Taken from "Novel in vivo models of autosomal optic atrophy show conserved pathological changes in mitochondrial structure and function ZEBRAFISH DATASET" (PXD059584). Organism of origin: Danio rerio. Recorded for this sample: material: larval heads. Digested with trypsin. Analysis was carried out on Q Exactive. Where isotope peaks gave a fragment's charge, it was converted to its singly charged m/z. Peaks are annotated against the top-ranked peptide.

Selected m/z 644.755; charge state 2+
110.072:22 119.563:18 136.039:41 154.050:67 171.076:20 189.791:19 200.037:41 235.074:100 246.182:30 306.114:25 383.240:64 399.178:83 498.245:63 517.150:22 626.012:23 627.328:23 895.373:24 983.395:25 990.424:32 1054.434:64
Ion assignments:
| m/z | ion |
|---|---|
| 235.074 | b(2) |
| 1054.434 | y(10) |
| 246.182 | y(2) |
| 983.395 | y(9) |
| 306.114 | b(3) |
| 171.076 | b(2)-CH4SO |
Peptide call: SM(+15.99)ASSM(+15.99)DDGEVK
Certainty: probable, 90%
Formula: C48H81N13O24S2
Share of listed intensity explained: 33%
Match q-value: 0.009
From protein: VAMP (vesicle-associated membrane protein)-associated protein B and C (vapb, Q6P2B0)
Taxon: Danio rerio
Measured neutral mass: 1287.495 Da